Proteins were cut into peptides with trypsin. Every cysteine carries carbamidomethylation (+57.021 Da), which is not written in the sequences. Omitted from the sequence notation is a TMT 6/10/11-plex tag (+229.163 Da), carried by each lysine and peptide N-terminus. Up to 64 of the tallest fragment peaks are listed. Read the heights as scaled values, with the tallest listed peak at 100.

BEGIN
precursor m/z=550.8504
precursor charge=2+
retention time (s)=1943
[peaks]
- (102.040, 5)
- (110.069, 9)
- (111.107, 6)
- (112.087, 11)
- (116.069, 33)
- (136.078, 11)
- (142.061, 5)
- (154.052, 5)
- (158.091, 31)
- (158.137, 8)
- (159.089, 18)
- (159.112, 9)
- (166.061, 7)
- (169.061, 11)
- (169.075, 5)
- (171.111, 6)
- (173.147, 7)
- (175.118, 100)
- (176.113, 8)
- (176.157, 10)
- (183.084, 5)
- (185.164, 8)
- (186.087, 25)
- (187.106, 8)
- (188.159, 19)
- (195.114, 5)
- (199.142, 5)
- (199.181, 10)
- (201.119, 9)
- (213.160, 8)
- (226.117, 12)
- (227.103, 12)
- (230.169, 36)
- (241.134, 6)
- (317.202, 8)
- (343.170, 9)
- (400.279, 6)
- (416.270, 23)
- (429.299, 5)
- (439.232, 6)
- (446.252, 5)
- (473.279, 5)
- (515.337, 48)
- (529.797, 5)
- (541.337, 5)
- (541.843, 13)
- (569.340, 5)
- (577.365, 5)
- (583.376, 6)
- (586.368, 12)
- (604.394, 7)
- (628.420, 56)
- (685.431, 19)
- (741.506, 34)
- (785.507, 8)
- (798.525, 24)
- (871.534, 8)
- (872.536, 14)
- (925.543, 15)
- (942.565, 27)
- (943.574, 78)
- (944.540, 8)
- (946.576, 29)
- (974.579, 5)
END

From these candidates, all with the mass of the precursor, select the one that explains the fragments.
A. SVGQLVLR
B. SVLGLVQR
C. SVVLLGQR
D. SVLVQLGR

Best fit: C
b and y ion matches: 5 for A, 7 for B, 10 for C and 6 for D.

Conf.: 99%
Peak labels:
- y1, 175.118
- b4, 628.420
- b3, 515.337
- whole tag, 230.169
- b5, 741.506
- y1-17, 158.091
- b6, 798.525
- b2, 416.270
- y6, 685.431
- precursor-18^2+, 541.843
- y5, 586.368
- imm. R-17, 112.087
- y3-17, 343.170
- b1, 317.202
- y5-17, 569.340
- y4, 473.279